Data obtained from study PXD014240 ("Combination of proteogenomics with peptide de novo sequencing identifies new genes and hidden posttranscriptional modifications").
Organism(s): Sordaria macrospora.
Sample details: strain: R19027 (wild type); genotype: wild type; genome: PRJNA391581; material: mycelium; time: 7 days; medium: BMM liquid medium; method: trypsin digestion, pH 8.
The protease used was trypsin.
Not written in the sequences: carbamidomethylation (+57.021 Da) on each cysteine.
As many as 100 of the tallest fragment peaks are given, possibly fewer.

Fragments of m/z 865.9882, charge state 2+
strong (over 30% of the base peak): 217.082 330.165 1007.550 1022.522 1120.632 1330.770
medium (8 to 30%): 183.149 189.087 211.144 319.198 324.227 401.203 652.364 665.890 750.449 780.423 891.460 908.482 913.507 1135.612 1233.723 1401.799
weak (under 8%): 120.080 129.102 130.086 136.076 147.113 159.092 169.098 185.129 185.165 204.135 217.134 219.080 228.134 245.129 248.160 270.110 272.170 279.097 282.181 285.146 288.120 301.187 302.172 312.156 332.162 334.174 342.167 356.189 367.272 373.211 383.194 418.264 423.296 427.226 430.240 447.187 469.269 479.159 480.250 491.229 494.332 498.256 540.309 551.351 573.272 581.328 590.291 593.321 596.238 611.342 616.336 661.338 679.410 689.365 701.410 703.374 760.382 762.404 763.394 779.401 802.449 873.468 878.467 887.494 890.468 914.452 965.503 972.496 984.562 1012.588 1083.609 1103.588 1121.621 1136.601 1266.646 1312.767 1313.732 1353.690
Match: SELAPIIVQQAYVATK
ID confidence: 99%
Molecular formula: C79H131N19O24; Theoretical neutral mass: 1729.9614 Da; Precursor mass error: +0.2 ppm; Backbone bonds with an ion: 14 of 15; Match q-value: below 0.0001; Species: Sordaria macrospora; Observed mass: 1729.962 Da; Order not fixed by the main ion series: S1-E2
What each peak is: 1330.770 = y12, 330.165 = b3, 217.082 = b2, 1007.550 = y9, 1120.632 = y10, 908.482 = y8, 211.144 = int(PI), 183.149 = int(PI-CO), 665.890 = y12++, 324.227 = int(PII), 401.203 = b4, 780.423 = y7, 652.364 = y6, 1233.723 = y11, 319.198 = y3, 189.087 = a2, 891.460 = y8-NH3, 1401.799 = y13, 581.328 = y5, 418.264 = y4, 423.296 = int(PIIV), 248.160 = y2, 679.410 = int(PIIVQQ), 136.076 = imm. Y, 147.113 = y1, 551.351 = int(PIIVQ), 373.211 = a4, 282.181 = int(LAP), 383.194 = b4-H2O, 129.102 = y1-H2O, 312.156 = b3-H2O, 302.172 = a3, 611.342 = b6, 498.256 = b5, 185.129 = int(LA), 169.098 = int(AP), 301.187 = y3-H2O, 701.410 = y13++, 1312.767 = y12-H2O, 334.174 = int(AYV), 228.134 = int(VQ), 890.468 = y8-H2O, 763.394 = y7-NH3, 130.086 = y1-NH3, 480.250 = b5-H2O